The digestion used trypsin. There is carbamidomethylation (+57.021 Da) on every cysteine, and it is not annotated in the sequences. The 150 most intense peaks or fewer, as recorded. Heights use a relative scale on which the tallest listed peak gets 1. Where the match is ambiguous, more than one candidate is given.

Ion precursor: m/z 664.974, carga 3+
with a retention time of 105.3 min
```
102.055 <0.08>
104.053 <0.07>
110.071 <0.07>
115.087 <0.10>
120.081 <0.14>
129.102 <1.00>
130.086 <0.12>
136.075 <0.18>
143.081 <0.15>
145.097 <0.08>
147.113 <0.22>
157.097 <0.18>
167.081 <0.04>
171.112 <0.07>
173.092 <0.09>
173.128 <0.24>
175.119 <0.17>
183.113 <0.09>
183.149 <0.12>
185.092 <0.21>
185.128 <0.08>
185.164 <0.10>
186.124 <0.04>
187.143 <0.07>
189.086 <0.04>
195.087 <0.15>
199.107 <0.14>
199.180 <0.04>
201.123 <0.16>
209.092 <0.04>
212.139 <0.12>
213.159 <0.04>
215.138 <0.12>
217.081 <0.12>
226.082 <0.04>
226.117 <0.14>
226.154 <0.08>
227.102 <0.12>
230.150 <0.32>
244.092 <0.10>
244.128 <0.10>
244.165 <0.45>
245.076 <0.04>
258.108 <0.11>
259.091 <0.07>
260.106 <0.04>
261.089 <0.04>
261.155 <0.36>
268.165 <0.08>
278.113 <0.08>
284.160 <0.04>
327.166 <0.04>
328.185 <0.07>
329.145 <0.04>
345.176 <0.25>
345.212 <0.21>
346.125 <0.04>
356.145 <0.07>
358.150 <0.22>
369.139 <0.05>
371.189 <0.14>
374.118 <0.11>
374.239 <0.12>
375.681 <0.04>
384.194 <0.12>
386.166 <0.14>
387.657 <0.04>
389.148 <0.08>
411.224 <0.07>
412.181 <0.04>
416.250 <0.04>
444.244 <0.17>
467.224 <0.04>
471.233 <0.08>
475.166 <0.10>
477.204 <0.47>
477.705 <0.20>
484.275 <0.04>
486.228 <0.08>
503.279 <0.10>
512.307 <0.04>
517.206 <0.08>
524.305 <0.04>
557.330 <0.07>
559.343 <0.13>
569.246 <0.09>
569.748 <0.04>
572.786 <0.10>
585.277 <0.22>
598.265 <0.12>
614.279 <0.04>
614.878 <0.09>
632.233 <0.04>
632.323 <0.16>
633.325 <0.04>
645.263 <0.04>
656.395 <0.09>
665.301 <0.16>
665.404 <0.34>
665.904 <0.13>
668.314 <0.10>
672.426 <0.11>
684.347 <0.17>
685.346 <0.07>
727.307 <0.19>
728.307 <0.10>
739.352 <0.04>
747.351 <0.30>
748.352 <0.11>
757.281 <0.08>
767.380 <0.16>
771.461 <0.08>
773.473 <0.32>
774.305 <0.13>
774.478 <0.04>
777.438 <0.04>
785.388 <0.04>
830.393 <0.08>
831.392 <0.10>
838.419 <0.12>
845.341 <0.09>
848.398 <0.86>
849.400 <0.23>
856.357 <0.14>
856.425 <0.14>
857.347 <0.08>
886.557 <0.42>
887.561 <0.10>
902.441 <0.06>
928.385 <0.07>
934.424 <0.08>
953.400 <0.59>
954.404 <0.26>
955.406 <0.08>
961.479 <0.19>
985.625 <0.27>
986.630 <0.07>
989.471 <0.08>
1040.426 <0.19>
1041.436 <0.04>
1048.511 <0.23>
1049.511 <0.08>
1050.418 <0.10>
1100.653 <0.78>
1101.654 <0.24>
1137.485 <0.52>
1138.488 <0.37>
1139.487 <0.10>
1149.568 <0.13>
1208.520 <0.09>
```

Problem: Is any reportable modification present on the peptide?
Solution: Negative.

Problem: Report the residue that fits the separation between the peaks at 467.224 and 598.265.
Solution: Gap of 131.041 observed, consistent with residue mass 131.040 for methionine (M).

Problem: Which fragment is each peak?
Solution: immonium E 102.055; immonium M 104.053; immonium H 110.071; immonium Y 136.075; y_1 175.119; b_2 195.087; PEE internal 356.145; b_3 358.150; b_7-H2O++ 384.194; y_3 467.224; b_4 471.233; y_7++ 477.204; y_7++ isotope 477.705; y_9++ 569.246; y_9++ isotope 569.748; b_5 585.277; y_4 598.265; b_6 684.347; b_6 isotope 685.346; y_5 727.307; y_5 isotope 728.307; b_7-H2O 767.380; b_7 785.388; b_8-H2O 838.419; b_8 856.425; y_7 953.400; y_7 isotope 954.404; y_7 2nd isotope 955.406; y_8 1040.426; y_8 isotope 1041.436; y_9 1137.485; y_9 isotope 1138.488; y_9 2nd isotope 1139.487; y_10 1208.520

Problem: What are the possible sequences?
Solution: GHYLNVTAPSPEEMYER
Confidence: very strong, 99%
Probably mixed in: TKDVLTITLTPK, charge 2, m/z 665.40; its peaks: y_1 147.113; b_2 230.150; y_2 244.165; b_3 345.176; y_3 345.212; b_4 444.244; b_5 557.330; y_5 559.343; y_6 672.426; b_7 771.461; y_7 773.473; y_8 886.557; y_9 985.625; y_10 1100.653